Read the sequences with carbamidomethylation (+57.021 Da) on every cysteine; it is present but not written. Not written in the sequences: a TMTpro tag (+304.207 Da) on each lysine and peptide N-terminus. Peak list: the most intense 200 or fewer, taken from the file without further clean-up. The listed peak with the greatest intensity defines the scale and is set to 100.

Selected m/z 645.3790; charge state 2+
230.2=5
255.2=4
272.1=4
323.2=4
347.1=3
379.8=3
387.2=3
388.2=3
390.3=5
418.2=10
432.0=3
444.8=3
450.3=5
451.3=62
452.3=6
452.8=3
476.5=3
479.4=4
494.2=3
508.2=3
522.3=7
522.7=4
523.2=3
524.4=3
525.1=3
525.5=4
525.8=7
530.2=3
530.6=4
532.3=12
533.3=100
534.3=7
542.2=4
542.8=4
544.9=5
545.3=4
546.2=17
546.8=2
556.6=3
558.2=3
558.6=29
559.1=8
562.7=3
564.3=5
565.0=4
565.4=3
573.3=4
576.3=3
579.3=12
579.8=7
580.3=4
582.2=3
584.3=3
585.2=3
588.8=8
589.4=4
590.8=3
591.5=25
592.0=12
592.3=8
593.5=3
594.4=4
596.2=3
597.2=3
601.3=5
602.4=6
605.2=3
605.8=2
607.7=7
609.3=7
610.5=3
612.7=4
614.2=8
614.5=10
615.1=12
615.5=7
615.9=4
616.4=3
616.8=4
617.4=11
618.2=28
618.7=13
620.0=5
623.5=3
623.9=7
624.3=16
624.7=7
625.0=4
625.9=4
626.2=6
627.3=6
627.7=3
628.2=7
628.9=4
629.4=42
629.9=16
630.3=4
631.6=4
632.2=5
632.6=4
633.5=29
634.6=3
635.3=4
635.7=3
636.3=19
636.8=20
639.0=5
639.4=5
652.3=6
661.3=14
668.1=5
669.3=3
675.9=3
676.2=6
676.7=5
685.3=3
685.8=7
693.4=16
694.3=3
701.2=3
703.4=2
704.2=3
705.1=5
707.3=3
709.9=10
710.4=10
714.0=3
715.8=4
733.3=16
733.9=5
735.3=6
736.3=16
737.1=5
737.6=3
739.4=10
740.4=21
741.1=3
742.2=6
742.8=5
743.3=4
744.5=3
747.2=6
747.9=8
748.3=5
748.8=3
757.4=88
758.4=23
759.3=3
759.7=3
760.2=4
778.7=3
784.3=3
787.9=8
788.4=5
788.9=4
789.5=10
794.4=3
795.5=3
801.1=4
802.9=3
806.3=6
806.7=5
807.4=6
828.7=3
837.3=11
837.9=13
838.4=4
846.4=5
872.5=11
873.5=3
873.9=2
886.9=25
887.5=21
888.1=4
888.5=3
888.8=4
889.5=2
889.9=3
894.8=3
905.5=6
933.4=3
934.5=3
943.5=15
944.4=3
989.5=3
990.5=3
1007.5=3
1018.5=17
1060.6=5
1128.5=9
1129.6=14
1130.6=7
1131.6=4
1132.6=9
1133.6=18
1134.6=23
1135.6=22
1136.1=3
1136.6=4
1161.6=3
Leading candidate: LDQPFIPR
Confidence: 99%
PTMs: only the fixed ones | Molecular formula: C54[13C]7H97N13[15N]2O15 | Theoretical neutral mass: 1288.7464 Da | Error: -2.3 ppm | Matched intensity: 26% | Bonds covered: 6 of 7 | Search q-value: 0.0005 | Protein match: Kinesin-like protein KIF18B (KIF18B, Q86Y91) | Order taken from the database: P7-R8
Peak identities: [(272.1, "y2"), (390.3, "a1"), (418.2, "b1"), (532.3, "y4"), (533.3, "b2"), (534.3, "b2 isotope"), (629.4, "y5"), (633.5, "a3"), (636.3, "p-18(2+)"), (661.3, "b3"), (740.4, "b4-18 or y6-17"), (757.4, "y6"), (872.5, "y7"), (873.5, "y7 isotope"), (887.5, "b5-18"), (905.5, "b5"), (1018.5, "b6")]

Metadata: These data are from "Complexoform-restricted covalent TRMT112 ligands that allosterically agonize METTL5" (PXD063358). This sample is of Homo sapiens origin. Experimental condition: strain: Ramos; material: cells; extract: streptavidin enrichment of probe-labelled proteins (protein-directed ABPP); method: TMT multiplex, MS3, Orbitrap; multiplexed conditions: DMSO or competitors FWG-1A, FWG-1B, FWG-2A, FWG-2B (50 µM, 3 h) followed by alkyne probes FWG-3A, FWG-3B, FWG-4A, FWG-4B (10 µM, 1 h); fraction: 08. Protease used: trypsin. Fragmentation was done with CID. MS2 resolution: low (0.5 m/z tolerance).